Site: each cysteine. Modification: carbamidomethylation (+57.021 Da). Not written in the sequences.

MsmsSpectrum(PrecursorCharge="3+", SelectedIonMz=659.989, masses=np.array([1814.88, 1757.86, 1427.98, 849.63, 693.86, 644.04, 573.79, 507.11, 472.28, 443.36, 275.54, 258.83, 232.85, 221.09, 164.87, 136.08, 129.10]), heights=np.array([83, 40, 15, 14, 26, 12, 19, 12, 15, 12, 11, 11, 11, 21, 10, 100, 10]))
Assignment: YGANADLRDEDGKTPLDK (about even, 60%)
Neutral mass: 1976.945 Da
What each peak is: 129.10 (y(1)-H2O), 136.08 (immonium Y), 221.09 (b(2)), 472.28 (y(4)), 693.86 (y(12)^2+), 1757.86 (y(16)), 1814.88 (y(17))

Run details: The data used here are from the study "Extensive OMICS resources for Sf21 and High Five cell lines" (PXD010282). Species listed for the study: Spodoptera frugiperda and Trichoplusia ni. Experimental condition: strain: High Five; material: cells; extract: tryptic peptides, high pH reversed-phase prefractionated; method: MaxQuant Andromeda peak list, HCD FTMS. The enzyme used for digestion was trypsin. Fragment m/z values are singly charged equivalents where a charge could be assigned, and as recorded otherwise.